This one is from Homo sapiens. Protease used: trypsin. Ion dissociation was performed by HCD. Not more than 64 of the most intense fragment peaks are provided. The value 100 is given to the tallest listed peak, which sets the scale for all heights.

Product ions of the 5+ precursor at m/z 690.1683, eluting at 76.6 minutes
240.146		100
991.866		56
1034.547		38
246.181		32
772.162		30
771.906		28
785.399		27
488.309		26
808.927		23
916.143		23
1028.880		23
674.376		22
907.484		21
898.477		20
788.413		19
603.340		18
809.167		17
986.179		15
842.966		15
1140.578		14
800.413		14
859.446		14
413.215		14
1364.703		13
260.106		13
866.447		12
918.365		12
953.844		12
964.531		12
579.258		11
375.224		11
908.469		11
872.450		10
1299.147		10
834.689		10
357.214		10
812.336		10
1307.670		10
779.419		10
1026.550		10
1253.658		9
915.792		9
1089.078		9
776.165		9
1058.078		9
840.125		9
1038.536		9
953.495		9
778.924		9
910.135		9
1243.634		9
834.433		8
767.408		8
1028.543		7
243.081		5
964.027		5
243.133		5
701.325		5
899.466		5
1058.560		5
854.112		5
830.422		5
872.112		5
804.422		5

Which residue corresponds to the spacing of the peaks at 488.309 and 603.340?
Difference 115.031, in line with aspartate (D) (residue mass 115.027).

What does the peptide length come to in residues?
Length: 30 residues.

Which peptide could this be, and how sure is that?
ITMQNLNDRLASYLEKVRALEEANADLEVK
P(correct): 99%
Also possible: none close

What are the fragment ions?
246.181 is y2, 357.214 is y3-H2O, 375.224 is y3, 488.309 is y4, 603.340 is y5, 674.376 is y6, 778.924 is y14(2+), 779.419 is y14(2+)+i, 788.413 is y7, 842.966 is y15(2+), 859.446 is y8, 898.477 is y16-H2O(2+), 907.484 is y16(2+), 916.143 is y24(3+), 953.844 is y25(3+), 964.027 is y17(2+), 964.531 is y17(2+)+i, 991.866 is y26(3+), 1034.547 is y27(3+), 1089.078 is y19(2+), 1364.703 is y24-H2O(2+)